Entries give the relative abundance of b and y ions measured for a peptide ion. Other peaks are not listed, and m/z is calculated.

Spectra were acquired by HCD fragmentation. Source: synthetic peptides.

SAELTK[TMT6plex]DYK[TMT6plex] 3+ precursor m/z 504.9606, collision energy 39
159.076 44 b(2)
288.119 29 b(3)
376.276 47 y(1)
401.203 2 b(4)
506.316 38 y(4)^2
539.339 35 y(2)
556.839 100 y(5)^2
613.381 49 y(6)^2
654.366 30 y(3)
677.903 35 y(7)^2
713.421 2 y(8)^2

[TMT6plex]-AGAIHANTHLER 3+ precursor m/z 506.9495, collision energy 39
175.119 24 y(1)
277.656 5 y(4)^2
301.207 3 b(1)
304.162 7 y(2)
328.180 3 y(5)^2
340.208 36 b(5)^2
358.229 12 b(2)
375.727 12 b(6)^2
417.246 15 y(3)
420.720 3 y(7)^2
429.266 83 b(3)
432.748 9 b(7)^2
483.272 2 b(8)^2
489.249 7 y(8)^2
542.350 100 b(4)
551.801 2 b(9)^2
554.305 17 y(4)
655.352 13 y(5)
679.409 8 b(5)
769.395 30 y(6)
840.432 42 y(7)
977.491 8 y(8)

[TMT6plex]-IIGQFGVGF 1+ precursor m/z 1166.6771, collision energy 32
223.108 2 y(2)
322.176 1 y(3)
343.254 78 b(1)
456.338 65 b(2)
513.360 37 b(3)
526.266 4 y(5)
641.418 100 b(4)
788.487 56 b(5)
824.430 4 y(8)
845.508 94 b(6)
944.577 61 b(7)
1001.598 21 b(8)

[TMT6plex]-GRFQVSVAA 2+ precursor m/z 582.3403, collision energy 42
161.092 30 y(2)
260.160 2 y(3)
359.714 27 b(4)^2
409.248 16 b(5)^2
443.293 5 b(2)
452.764 100 b(6)^2
502.298 26 b(7)^2
537.817 10 b(8)^2
590.361 19 b(3)
718.420 7 b(4)
817.488 5 b(5)
904.520 15 b(6)
1003.589 2 b(7)

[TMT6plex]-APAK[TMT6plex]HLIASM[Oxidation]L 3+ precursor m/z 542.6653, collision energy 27
132.102 3 y(1)
279.137 24 y(2)
301.207 5 b(1)
366.169 19 y(3)
413.781 9 b(4)^2
437.206 18 y(4)
482.311 39 b(5)^2
538.853 68 b(6)^2
550.291 8 y(5)
595.395 100 b(7)^2
630.913 70 b(8)^2
663.394 3 y(10)^2
674.429 33 b(9)^2
747.947 8 b(10)^2
800.433 1 y(7)